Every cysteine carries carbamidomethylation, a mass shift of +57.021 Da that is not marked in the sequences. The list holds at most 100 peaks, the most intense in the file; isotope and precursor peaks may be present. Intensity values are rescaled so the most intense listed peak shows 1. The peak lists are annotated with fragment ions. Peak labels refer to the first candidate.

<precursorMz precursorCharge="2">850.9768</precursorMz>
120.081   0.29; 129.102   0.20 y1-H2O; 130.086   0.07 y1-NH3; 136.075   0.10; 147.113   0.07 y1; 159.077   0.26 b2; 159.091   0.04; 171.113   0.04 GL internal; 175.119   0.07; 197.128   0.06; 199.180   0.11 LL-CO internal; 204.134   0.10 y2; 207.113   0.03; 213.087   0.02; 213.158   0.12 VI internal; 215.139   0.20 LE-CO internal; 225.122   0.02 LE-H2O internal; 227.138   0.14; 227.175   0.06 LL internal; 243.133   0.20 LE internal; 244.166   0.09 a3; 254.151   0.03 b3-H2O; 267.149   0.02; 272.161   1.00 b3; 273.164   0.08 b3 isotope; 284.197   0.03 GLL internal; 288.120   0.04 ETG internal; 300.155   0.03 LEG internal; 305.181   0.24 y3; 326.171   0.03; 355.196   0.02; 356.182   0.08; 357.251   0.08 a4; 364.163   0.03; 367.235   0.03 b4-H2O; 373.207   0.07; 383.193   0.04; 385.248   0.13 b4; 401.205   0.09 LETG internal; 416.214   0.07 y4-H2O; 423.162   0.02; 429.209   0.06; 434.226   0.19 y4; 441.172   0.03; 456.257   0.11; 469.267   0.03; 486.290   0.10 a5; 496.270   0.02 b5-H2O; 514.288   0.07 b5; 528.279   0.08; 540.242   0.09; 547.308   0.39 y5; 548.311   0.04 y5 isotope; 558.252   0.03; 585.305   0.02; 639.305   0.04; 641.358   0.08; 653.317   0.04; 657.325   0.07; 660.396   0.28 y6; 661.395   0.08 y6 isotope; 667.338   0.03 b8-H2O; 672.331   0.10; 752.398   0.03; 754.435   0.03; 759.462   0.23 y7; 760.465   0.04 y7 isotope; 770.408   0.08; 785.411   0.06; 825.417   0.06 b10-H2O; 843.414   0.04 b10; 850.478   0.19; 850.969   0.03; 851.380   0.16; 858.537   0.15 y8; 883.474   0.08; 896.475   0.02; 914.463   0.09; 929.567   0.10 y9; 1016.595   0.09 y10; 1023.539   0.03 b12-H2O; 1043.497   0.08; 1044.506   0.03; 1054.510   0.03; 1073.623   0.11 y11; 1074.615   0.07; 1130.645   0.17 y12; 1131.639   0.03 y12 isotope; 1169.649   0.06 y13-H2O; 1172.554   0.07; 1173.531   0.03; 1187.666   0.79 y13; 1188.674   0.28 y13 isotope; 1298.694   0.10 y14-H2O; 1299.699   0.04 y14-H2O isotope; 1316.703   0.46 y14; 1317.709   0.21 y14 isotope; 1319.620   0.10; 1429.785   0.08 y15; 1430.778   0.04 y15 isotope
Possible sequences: {"TGLLEGGGSAVVILETGK": 0.99}
Modifications: none; Calculated monoisotopic mass: 1699.9356 Da; Precursor error: +2.0 ppm; Explained intensity: 72%; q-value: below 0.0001; Protein match: Pyruvate kinase (DPMN_181123, A0A9D4I507); Order taken from the database: T1-G2

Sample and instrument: Source organism: Dreissena polymorpha. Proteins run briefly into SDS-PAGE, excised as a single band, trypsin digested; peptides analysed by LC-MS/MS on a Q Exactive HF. Protein cleavage by trypsin.